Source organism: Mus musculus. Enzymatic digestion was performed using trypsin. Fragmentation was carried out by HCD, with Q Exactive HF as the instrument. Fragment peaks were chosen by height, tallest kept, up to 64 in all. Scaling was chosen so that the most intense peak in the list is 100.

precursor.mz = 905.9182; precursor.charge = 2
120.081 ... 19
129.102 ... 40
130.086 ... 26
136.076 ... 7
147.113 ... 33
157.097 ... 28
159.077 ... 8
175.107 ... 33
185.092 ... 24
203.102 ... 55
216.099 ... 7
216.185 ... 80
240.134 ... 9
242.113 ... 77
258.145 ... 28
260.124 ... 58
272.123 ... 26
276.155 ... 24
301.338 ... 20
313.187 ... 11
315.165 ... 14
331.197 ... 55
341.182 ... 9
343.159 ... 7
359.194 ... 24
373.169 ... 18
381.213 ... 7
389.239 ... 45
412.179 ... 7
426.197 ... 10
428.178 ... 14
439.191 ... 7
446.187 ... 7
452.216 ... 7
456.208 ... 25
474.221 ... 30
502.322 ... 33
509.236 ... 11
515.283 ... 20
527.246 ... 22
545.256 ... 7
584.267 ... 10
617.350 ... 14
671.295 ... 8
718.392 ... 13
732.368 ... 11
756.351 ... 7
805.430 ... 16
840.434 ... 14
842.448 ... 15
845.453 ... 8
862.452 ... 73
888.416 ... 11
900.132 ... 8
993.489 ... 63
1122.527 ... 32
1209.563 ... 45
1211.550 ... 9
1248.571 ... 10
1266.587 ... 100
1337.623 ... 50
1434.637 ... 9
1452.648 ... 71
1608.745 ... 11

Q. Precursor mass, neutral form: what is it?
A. 1809.822 Da, the result of (m/z minus 1.00728) times 2.

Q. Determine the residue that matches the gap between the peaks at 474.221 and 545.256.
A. Observed 71.035, residue mass 71.037, matched to alanine (A).

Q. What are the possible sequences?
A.
1) TTGVDAGSEMGSTDILEK: very high, 99%

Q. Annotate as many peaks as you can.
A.
| m/z | ion |
|---|---|
| 1266.587 | y12 |
| 242.113 | b3-H2O |
| 862.452 | y8 |
| 1452.648 | y14 |
| 993.489 | y9 |
| 260.124 | b3 |
| 203.102 | b2 |
| 331.197 | a4 |
| 1337.623 | y13 |
| 1209.563 | y11 |
| 389.239 | y3 |
| 129.102 | y1-H2O |
| 147.113 | y1 |
| 175.107 | a2 |
| 502.322 | y4 |
| 1122.527 | y10 |
| 474.221 | b5 |
| 258.145 | y2-H2O |
| 157.097 | internal GV |
| 130.086 | y1-NH3 |
| 272.123 | internal GVD |
| 456.208 | b5-H2O |
| 359.194 | b4 |
| 185.092 | b2-H2O |
| 276.155 | y2 |
| 527.246 | b6-H2O |
| 373.169 | internal TGVD |
| 805.430 | y7 |
| 617.350 | y5 |
| 718.392 | y6 |
| 1608.745 | y16 |
| 584.267 | b7-H2O |
| 1248.571 | y12-H2O |
| 341.182 | b4-H2O |
| 1434.637 | y14-H2O |
| 671.295 | b8-H2O |
| 159.077 | internal TG |
| 545.256 | b6 |
| 216.099 | internal AGS |
| 343.159 | internal GVDA |

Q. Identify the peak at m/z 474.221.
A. At m/z 474.221: b5, corresponding to the first 5 residues (TTGVD), charge 1+.